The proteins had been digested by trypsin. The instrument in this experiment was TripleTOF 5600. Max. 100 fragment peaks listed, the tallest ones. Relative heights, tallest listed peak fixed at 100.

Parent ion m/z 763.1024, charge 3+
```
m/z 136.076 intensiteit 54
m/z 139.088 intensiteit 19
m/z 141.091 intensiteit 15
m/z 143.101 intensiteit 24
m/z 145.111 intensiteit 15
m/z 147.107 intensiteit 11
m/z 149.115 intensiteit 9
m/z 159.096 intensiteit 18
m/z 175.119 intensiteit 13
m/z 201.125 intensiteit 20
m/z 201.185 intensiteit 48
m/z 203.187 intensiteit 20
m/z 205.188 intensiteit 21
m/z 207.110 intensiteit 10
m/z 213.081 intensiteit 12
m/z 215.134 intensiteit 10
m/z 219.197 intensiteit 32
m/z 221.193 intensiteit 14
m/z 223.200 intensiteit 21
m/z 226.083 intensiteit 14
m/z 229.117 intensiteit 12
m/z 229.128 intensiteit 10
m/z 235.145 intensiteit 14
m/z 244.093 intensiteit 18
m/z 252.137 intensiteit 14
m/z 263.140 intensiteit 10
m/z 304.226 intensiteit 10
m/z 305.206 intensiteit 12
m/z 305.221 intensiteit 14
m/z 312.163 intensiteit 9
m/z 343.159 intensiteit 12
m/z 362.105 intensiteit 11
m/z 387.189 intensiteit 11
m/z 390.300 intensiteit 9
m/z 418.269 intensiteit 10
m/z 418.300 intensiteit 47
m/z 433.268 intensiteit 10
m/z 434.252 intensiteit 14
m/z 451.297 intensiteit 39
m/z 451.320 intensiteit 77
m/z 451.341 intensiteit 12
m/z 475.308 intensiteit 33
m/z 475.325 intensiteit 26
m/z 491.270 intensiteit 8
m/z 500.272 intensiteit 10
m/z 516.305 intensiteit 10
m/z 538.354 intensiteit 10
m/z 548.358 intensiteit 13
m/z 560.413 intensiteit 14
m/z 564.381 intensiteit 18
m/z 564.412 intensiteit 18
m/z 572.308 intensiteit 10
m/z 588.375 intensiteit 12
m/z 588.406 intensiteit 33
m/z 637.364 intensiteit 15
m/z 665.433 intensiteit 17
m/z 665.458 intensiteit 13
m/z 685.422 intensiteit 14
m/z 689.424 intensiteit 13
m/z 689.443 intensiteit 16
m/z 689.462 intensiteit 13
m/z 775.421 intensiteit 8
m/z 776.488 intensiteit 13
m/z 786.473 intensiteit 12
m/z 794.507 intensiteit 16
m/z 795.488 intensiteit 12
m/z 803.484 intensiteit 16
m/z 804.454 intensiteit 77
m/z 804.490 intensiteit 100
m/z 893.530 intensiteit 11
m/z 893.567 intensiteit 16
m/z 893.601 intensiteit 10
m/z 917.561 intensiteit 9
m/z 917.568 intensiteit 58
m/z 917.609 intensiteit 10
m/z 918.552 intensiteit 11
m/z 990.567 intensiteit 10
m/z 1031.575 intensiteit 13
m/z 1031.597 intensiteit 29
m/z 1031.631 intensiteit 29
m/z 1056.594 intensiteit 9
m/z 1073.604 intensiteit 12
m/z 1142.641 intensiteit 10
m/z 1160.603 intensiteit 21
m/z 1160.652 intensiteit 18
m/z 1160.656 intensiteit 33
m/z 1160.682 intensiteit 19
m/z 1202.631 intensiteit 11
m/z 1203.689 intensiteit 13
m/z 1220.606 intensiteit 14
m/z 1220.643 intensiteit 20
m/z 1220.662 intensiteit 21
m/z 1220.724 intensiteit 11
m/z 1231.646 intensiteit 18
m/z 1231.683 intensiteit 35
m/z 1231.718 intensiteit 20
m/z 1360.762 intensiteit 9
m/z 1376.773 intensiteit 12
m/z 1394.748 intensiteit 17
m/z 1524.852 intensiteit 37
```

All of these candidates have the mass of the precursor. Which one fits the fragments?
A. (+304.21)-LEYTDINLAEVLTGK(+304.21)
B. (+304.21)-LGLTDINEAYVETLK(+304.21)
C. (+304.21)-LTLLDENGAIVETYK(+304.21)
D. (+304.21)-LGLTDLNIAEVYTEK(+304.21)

B, sequence (+304.21)-LGLTDINEAYVETLK(+304.21). b and y ions with a match: 2 for A, 15 for B, 4 for C and 9 for D.

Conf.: 99%
Fragment annotation:
136.08 → imm. Y
387.19 → internal GLTD
390.30 → a1
418.30 → b1
451.32 → y1
475.33 → b2
560.41 → a3
564.41 → y2
588.41 → b3
665.46 → y3
689.44 → b4
776.49 → y4-H2O
786.47 → b5-H2O
794.51 → y4
804.49 → b5
893.57 → y5
917.56 → b6
1031.60 → b7
1142.64 → b8-H2O
1160.65 → b8
1203.69 → a9
1231.68 → b9
1376.77 → b10-H2O
1394.75 → b10